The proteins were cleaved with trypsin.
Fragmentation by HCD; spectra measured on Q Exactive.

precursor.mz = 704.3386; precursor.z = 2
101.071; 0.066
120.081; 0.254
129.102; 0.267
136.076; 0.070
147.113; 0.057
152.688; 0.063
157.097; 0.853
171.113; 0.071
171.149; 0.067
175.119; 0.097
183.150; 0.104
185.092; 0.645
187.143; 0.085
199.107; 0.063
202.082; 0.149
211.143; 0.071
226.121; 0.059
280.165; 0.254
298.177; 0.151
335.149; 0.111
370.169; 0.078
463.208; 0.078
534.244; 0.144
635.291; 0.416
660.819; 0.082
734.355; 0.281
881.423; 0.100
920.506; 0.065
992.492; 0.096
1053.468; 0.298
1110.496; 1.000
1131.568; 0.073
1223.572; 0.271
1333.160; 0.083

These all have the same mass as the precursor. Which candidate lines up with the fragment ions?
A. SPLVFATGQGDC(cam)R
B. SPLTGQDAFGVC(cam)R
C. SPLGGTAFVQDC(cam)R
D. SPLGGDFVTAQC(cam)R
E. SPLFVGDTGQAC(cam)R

D.

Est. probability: 99%
Ions assigned:
- 101.071: immonium Q
- 120.081: immonium F
- 157.097: a2
- 171.113: internal LG
- 175.119: y1
- 183.150: internal PL-CO
- 185.092: b2
- 211.143: internal PL
- 280.165: b3-H2O
- 298.177: b3
- 335.149: y2
- 463.208: y3
- 534.244: y4
- 635.291: y5
- 660.819: y12^2+
- 734.355: y6
- 881.423: y7
- 1053.468: y9
- 1110.496: y10
- 1223.572: y11